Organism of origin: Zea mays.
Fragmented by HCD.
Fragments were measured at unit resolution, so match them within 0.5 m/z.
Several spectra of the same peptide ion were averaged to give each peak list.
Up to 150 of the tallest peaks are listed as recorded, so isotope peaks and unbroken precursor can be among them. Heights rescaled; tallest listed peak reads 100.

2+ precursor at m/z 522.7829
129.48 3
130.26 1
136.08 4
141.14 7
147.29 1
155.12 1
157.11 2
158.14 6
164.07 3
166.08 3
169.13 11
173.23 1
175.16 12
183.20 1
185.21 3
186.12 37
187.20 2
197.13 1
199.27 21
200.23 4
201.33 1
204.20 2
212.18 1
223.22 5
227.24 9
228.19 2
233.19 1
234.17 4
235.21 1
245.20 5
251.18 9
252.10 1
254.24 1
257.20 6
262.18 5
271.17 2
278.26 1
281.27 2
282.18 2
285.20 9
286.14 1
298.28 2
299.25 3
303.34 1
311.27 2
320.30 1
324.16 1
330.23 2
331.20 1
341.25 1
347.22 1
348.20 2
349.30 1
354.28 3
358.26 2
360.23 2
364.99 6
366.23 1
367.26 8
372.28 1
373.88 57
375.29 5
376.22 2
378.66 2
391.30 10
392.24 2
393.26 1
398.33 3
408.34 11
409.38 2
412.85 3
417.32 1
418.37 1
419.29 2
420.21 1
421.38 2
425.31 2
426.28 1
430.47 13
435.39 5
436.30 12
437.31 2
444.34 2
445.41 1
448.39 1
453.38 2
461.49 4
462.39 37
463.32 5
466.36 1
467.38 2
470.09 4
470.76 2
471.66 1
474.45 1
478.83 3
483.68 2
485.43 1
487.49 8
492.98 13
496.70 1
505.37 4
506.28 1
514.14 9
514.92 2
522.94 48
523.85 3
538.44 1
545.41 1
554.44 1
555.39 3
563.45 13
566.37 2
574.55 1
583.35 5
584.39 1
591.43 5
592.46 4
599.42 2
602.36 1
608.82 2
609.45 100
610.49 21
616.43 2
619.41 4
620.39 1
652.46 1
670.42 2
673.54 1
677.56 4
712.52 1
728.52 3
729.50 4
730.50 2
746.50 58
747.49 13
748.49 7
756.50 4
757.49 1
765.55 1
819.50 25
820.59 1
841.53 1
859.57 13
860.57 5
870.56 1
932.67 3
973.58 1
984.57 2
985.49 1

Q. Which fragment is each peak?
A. 169.13 -> b(2)-NH3 | 175.16 -> y(1) | 186.12 -> b(2) | 245.20 -> y(2)-NH3 | 262.18 -> y(2) | 299.25 -> b(3) | 373.88 -> y(6)^2 | 375.29 -> y(3) | 408.34 -> a(4) | 419.29 -> b(4)-NH3 | 430.47 -> y(7)^2 | 436.30 -> b(4) | 437.31 -> b(4) M+1 | 462.39 -> y(4) | 463.32 -> y(4) M+1 | 487.49 -> y(8)^2 | 514.14 -> p-H2O^2 | 555.39 -> a(5) | 583.35 -> b(5) | 584.39 -> b(5) M+1 | 591.43 -> y(5)-H2O | 609.45 -> y(5) | 610.49 -> y(5) M+1 | 728.52 -> y(6)-H2O | 729.50 -> y(6)-NH3 | 730.50 -> y(6)-NH3 M+1 | 746.50 -> y(6) | 747.49 -> y(6) M+1 | 859.57 -> y(7) | 860.57 -> y(7) M+1

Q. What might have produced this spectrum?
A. ANLHFSLSR
Reliability: 99%
Not ruled out: none